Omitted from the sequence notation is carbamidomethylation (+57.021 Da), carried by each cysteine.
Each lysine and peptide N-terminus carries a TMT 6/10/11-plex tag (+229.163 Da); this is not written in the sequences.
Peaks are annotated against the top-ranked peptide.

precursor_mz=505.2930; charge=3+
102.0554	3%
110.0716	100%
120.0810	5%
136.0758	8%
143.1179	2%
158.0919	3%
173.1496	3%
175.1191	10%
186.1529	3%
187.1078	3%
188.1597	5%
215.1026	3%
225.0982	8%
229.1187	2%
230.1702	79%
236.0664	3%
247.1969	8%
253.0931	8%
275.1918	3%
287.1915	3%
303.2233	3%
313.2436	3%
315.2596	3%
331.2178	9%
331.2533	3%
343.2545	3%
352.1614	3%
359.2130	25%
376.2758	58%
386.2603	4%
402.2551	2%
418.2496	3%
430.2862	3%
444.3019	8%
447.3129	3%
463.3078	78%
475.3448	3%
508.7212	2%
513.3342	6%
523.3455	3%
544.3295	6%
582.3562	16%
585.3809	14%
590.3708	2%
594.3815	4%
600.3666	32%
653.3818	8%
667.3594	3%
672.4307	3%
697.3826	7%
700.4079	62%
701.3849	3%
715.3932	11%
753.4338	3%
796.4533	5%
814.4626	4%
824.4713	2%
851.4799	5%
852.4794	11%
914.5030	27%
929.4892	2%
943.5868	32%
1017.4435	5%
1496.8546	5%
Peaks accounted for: 102.0554: E immonium, 110.0716: H immonium, 187.1078: internal DV-CO, 215.1026: internal DV, 225.0982: internal HS, 229.1187: internal ID, 230.1702: intact tag, 253.0931: internal DH, 331.2178: a1, 352.1614: internal VDH, 359.2130: b1, 376.2758: y1, 444.3019: a2, 463.3078: y2, 582.3562: y3-H2O, 585.3809: b3, 600.3666: y3, 697.3826: y4-H2O, 700.4079: b4, 715.3932: y4, 796.4533: y5-H2O, 814.4626: y5, 914.5030: b6, 929.4892: y6
Leading candidate: EIIDVDHSK (near certain)
PTMs: only the fixed ones; Formula: C61[13C]8H114N14[15N]2O21; Error: +1.2 ppm; Share of listed intensity explained: 75%; Cleavages seen: 7 of 8; Precursor neutral mass: 1512.857 Da

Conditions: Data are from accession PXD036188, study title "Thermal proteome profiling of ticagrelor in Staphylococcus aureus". The sample was sourced from Staphylococcus aureus. Conditions of this sample: tmt mix: ticagrelor doses and temperatures (2D thermal proteome profiling). Protease for the digest: trypsin. Instrument: Q Exactive.